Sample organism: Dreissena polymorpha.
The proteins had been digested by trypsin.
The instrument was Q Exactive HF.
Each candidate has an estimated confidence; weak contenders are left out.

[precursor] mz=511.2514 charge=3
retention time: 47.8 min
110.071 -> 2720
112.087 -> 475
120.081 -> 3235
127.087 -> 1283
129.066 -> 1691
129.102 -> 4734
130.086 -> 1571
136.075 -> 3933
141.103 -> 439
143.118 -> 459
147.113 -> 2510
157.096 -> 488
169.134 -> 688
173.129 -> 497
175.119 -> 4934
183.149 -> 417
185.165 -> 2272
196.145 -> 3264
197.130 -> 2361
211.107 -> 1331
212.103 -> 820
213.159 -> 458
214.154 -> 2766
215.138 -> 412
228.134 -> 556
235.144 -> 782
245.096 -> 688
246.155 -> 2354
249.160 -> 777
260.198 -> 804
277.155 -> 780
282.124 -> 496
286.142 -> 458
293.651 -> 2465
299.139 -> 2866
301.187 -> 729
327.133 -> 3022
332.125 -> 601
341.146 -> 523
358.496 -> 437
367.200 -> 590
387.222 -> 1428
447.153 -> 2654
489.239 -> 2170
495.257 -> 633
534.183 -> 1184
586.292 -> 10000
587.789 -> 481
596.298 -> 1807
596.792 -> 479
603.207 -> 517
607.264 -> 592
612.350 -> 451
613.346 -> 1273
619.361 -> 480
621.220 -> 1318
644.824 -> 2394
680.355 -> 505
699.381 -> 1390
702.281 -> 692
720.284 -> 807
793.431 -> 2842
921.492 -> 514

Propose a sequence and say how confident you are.
SPM(+15.99)SDSVLLPNEAR [0.99]

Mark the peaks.
175.119: y1; 246.155: y2; 489.239: y4; 586.292: y5; 293.651: y5^2; 699.381: y6; 332.125: b3; 534.183: b5; 621.220: b6; 720.284: b7; 603.207: b6-H2O; 157.096: a2; 341.146: int(PNE); 447.153: int(PM(+15.99)SD); 112.087: immonium R-NH3